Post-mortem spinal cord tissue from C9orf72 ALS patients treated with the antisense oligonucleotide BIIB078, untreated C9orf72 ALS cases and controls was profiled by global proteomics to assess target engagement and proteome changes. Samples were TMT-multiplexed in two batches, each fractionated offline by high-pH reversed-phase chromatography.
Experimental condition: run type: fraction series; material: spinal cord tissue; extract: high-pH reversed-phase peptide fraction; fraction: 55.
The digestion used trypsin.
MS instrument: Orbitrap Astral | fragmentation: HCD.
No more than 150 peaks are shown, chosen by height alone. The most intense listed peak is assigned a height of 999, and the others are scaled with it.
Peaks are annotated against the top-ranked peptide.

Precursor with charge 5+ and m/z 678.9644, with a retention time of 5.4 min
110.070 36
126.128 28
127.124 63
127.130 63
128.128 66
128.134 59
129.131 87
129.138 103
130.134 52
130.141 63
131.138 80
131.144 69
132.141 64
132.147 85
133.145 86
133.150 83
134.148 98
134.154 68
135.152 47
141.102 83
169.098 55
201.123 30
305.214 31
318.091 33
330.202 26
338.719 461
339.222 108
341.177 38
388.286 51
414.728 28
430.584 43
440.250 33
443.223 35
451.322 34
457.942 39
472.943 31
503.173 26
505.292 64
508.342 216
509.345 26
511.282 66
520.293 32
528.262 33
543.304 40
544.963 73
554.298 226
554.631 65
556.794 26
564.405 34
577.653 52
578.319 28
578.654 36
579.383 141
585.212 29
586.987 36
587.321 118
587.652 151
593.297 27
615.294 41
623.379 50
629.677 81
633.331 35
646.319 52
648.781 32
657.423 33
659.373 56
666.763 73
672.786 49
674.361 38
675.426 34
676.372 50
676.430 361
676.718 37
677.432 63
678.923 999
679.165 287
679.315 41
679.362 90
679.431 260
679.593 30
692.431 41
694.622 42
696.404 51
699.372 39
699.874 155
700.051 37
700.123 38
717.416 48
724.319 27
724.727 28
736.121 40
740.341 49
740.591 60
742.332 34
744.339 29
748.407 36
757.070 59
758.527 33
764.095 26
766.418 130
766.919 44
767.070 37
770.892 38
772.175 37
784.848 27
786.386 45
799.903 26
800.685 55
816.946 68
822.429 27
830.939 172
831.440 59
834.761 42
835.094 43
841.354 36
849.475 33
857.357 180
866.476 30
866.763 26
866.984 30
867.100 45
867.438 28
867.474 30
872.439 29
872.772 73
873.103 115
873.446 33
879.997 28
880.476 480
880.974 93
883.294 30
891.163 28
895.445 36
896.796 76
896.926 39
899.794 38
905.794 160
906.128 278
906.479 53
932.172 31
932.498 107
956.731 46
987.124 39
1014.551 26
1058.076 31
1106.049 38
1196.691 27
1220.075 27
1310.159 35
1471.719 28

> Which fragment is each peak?
y1+ at 451.322, y2+ at 508.342, y3+ at 579.383, y4+ at 676.430, y4++ at 338.719, b2+ at 505.292, b5++ at 443.223, b6++ at 659.373, b7+++ at 472.943, b8++ at 766.418, b8+++ at 511.282, b9++ at 830.939, b9+++ at 554.298, b10++ at 880.476, b10+++ at 587.321, b13+++ at 676.372, b16+++ at 767.070, b19+++ at 872.772, b20+++ at 905.794, y4-NH3++ at 330.202, b9-NH3++ at 822.429, PA-CO internal at 141.102, PA internal at 169.098, LS internal at 201.123, SDD internal at 318.091, imm H at 110.070, intact tag at 305.214, tag reporter at 126.128, tag reporter at 127.124, tag reporter at 127.130, tag reporter at 128.128, tag reporter at 128.134, tag reporter at 129.131, tag reporter at 129.138, tag reporter at 130.134, tag reporter at 130.141, tag reporter at 131.138, tag reporter at 131.144, tag reporter at 132.141, tag reporter at 132.147, tag reporter at 133.145, tag reporter at 133.150, tag reporter at 134.148, tag reporter at 134.154, tag reporter at 135.152, y4++ iso1 at 339.222, y2+ iso1 at 509.345, b9+++ iso1 at 554.631, b10+++ iso1 at 587.652, y4+ iso1 at 677.432, b8++ iso1 at 766.919, b9++ iso1 at 831.440, b19+++ iso1 at 873.103, b10++ iso1 at 880.974, b20+++ iso1 at 906.128

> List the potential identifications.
{"(+304.21)-AEHQDK(+304.21)VDEVPGLSGQSDDVPAGK(+304.21)": "secure"}

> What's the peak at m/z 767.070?
m/z 767.070 is identified as b16+++, representing the first 16 residues (AEHQDKVDEVPGLSGQ), charge 3+.

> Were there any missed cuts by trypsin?
1 left uncut: after K6.

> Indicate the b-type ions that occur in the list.
b2, b5, b6, b7, b8, b9, b10, b13, b16, b19 and b20.

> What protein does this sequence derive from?
Breast carcinoma-amplified sequence 1 (BCAS1, O75363), residues 218 to 241.